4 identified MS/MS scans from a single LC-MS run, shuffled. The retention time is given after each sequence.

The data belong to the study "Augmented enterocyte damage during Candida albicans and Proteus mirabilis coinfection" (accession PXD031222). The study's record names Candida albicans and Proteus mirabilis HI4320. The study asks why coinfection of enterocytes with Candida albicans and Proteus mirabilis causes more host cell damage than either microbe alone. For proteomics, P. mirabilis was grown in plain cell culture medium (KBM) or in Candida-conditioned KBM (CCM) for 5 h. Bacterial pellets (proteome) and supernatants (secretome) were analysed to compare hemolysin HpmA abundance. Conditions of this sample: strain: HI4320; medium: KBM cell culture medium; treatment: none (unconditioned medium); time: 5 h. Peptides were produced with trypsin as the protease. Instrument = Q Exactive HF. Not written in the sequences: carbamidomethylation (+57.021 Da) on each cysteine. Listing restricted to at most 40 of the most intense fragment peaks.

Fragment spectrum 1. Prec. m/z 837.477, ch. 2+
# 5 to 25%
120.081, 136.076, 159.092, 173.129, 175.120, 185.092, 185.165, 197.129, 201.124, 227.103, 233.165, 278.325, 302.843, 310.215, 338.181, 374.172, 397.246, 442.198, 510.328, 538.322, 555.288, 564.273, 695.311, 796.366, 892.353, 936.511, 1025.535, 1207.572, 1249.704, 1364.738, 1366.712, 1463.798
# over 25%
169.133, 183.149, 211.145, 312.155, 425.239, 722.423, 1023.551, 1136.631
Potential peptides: {"LPVDLISVDSALIYR": "firm, 99%"}
Peaks accounted for: 175.120 (y1+), 338.181 (y2+), 722.423 (y6+), 936.511 (y8+), 1023.551 (y9+), 1136.631 (y10+), 1249.704 (y11+), 1364.738 (y12+), 1463.798 (y13+), 211.145 (b2+), 310.215 (b3+), 425.239 (b4+), 538.322 (b5+), 183.149 (a2+), 397.246 (a4+), 510.328 (a5+), 169.133 (int(PV-CO)), 173.129 (int(IS-CO)), 197.129 (int(PV)), 201.124 (int(IS)), 312.155 (int(PVD)), 136.076 (imm Y)
RT: 158.8 min

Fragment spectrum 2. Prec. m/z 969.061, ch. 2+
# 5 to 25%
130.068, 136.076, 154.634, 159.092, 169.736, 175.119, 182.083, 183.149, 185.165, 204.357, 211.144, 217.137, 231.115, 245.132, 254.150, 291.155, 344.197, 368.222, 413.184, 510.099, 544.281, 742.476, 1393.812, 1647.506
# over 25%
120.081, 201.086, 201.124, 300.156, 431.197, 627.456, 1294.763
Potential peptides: {"EAVMIVPIINDDLILIR": "firm, 99%"}
Peaks accounted for: 175.119 (y1+), 627.456 (y5+), 742.476 (y6+), 1294.763 (y11+), 201.086 (b2+), 300.156 (b3+), 431.197 (b4+), 544.281 (b5+), 413.184 (b4-H2O+), 183.149 (int(PI-CO)), 211.144 (int(PI)), 217.137 (int(MI-CO)), 231.115 (int(VM)), 245.132 (int(MI))
RT: 173.2 min

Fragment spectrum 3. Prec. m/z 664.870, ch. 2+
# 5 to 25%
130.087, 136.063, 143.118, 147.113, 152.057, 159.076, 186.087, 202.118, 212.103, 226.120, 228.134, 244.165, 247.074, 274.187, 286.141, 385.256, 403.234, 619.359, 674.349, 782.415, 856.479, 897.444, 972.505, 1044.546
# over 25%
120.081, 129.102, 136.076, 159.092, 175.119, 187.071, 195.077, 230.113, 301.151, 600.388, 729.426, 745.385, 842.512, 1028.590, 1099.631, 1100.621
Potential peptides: {"TQAWLESLRPK": "firm, 99%"}
Peaks accounted for: 147.113 (y1+), 244.165 (y2+), 600.388 (y5+), 729.426 (y6+), 842.512 (y7+), 1028.590 (y8+), 1099.631 (y9+), 230.113 (b2+), 301.151 (b3+), 129.102 (y1-H2O+), 130.087 (y1-NH3+), 212.103 (b2-H2O+), 202.118 (a2+), 159.092 (imm W)
RT: 67.2 min

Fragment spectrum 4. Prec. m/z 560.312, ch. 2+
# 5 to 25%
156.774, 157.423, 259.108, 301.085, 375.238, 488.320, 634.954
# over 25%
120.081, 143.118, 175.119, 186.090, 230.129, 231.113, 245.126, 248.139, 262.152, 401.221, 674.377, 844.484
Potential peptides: {"QFGIDALLSR": "firm, 99%"}
Peaks accounted for: 175.119 (y1+), 262.152 (y2+), 375.238 (y3+), 488.320 (y4+), 674.377 (y6+), 844.484 (y8+), 245.126 (y2-NH3+), 259.108 (b2-NH3+), 248.139 (a2+), 120.081 (imm F)
RT: 124.0 min